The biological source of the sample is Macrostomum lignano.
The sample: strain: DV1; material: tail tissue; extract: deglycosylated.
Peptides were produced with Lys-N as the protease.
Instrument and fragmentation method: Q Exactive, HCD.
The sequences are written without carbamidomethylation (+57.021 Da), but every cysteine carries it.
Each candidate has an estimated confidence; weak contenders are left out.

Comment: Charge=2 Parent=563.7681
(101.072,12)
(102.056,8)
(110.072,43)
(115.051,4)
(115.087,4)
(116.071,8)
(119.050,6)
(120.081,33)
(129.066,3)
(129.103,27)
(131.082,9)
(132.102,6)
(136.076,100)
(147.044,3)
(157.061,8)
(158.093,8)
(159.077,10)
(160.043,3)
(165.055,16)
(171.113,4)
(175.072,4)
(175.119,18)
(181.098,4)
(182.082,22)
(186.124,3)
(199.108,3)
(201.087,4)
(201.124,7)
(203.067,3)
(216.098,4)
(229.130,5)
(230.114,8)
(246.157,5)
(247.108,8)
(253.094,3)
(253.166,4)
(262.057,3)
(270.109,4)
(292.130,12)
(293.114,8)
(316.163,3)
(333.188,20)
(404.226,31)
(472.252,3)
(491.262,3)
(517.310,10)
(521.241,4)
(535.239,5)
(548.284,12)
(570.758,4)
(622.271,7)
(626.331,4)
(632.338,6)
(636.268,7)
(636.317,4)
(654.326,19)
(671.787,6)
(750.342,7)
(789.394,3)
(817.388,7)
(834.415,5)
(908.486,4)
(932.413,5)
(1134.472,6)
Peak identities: [(182.08, "y1"), (636.27, "y4"), (186.12, "b2"), (491.26, "b5"), (654.33, "b6"), (817.39, "b7"), (292.13, "y2-H2O"), (293.11, "y2-NH3"), (636.32, "b6-H2O"), (626.33, "a6"), (789.39, "a7"), (101.07, "Q immonium"), (120.08, "F immonium"), (136.08, "Y immonium")]
Sequences that fit: {"KGTFGYYQY": "90%"}
Cleavage: one end was not made by the enzyme